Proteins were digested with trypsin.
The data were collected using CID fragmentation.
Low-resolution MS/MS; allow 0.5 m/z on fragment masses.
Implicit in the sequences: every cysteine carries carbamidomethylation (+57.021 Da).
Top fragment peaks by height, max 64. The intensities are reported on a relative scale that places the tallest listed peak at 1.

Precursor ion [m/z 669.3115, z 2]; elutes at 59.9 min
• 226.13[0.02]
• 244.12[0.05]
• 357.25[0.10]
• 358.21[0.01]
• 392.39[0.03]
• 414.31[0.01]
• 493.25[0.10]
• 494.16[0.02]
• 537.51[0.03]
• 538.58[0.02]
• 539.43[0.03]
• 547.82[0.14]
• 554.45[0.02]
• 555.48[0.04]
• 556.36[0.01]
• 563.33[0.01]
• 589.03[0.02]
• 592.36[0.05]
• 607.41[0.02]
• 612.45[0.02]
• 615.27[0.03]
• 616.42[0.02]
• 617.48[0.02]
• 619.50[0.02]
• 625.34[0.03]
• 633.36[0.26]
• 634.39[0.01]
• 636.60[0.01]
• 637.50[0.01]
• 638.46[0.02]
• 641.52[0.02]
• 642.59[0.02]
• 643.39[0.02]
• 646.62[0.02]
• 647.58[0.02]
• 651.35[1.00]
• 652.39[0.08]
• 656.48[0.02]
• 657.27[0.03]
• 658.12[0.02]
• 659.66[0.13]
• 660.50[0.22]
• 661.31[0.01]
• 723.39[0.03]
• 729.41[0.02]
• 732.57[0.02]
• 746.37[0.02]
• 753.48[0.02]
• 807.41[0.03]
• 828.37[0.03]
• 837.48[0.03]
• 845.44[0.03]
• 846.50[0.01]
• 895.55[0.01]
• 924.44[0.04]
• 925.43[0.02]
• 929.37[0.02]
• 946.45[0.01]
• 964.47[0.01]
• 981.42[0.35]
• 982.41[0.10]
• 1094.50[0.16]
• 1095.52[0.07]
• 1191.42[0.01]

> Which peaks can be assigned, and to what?
- 392.39: y3
- 493.25: y4
- 592.36: y5
- 723.39: y6
- 837.48: y7
- 924.44: y8
- 981.42: y9
- 1094.50: y10
- 547.82: y10^2+
- 244.12: b2
- 357.25: b3
- 615.27: b6
- 746.37: b7
- 845.44: b8
- 226.13: b2-18
- 828.37: b8-17
- 660.50: p-18^2+
- 358.21: b3 M+1
- 494.16: y4 M+1
- 846.50: b8 M+1
- 925.43: y8 M+1
- 982.41: y9 M+1
- 1095.52: y10 M+1

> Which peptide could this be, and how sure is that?
NEIGSNMVTNMK
Posterior probability: 0.99